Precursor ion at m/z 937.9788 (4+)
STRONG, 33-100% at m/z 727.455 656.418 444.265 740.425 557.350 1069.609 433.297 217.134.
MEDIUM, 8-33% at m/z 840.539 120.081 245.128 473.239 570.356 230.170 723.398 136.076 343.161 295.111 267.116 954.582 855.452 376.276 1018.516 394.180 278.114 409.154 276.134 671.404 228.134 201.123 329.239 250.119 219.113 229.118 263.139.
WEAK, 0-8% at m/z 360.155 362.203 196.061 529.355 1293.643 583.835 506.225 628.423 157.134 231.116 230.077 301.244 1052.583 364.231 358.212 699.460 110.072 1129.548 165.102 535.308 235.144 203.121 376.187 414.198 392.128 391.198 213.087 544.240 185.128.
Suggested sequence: [TMT6plex]-VDIVAINDPFIDLNYMVYMFQYDS[Dehydrated]THGK[TMT6plex] - 90%
Chemical formula: C168[13C]8H260N36[15N]2O48S2
Explained intensity: 96%
Backbone bonds with an ion: 16 of 27
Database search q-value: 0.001
Residues the ladder does not order: P9-M19, F20-Q21
Peaks accounted for: 376.276 (y1 +K[TMT6plex]); 433.297 (y2 +G); 570.356 (y3 +H); 671.404 (y4 +T); 740.425 (y5 +S[Dehydrated]); 855.452 (y6 +D); 1018.516 (y7 +Y); 1293.643 (y9 +FQ); 329.239 (b1 +[TMT6plex]-V); 444.265 (b2 +D); 557.350 (b3 +I); 656.418 (b4 +V); 727.455 (b5 +A); 840.539 (b6 +I); 954.582 (b7 +N); 1069.609 (b8 +D); 723.398 (y5-NH3); 362.203 (y5-NH3²⁺); 1129.548 (y8-NH3); 1052.583 (b8-NH3); 301.244 (a1); 529.355 (a3); 628.423 (a4); 699.460 (a5); 157.134 (internal AI-CO); 185.128 (internal AI); 201.123 (internal DI-CO); 203.121 (internal MV-CO); 213.087 (internal DP); 217.134 (internal PF-CO); 228.134 (internal IN); 229.118 (internal DI); 230.077 (internal ND); 231.116 (internal MV); 235.144 (internal VY-CO); 245.128 (internal PF); 250.119 (internal NY-CO); 263.139 (internal VY); 267.116 (internal YM-CO); 276.134 (internal FQ); 278.114 (internal NY); 295.111 (internal YM); 343.161 (internal IND); 358.212 (internal PFI); 360.155 (internal DPF); 376.187 (internal FID); 391.198 (internal LNY); 394.180 (internal YMV); 409.154 (internal NYM); 414.198 (internal AIND); 473.239 (internal DPFI); 506.225 (internal DLNY); 110.072 (imm. H); 120.081 (imm. F); 136.076 (imm. Y); 230.170 (tag ion)

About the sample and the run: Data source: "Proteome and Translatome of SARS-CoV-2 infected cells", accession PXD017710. The sample was obtained from Homo sapiens. Sample conditions: run type: fraction series; material: cells; fraction: 7. Protein digestion was performed with trypsin. Instrument used: Q Exactive HF. Fragmentation used: HCD.